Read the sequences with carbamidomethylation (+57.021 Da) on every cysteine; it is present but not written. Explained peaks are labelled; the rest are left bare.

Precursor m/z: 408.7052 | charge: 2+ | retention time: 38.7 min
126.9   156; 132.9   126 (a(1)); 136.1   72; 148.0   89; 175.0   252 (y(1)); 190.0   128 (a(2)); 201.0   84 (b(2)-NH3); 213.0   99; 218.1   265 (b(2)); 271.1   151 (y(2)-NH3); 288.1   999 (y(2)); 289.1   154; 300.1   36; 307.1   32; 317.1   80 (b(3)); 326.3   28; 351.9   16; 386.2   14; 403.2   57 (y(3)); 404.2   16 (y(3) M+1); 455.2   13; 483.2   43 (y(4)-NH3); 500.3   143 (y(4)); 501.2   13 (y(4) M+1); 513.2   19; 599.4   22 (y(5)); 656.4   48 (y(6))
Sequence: CGVPDIR
Conf.: high
Mods: only the fixed ones
Intensity explained: 77%
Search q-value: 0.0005
Source protein: Matrix metalloproteinase-9 (mmp9, Q7T317)
Position in protein: 100-106
Order not fixed by the main ion series: none

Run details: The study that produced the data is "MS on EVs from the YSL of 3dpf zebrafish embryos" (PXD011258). The sample was sourced from Danio rerio. The protein sample was treated with trypsin for digestion. Run on LTQ Orbitrap, fragmented with HCD. MS2 resolution: low (0.5 m/z tolerance).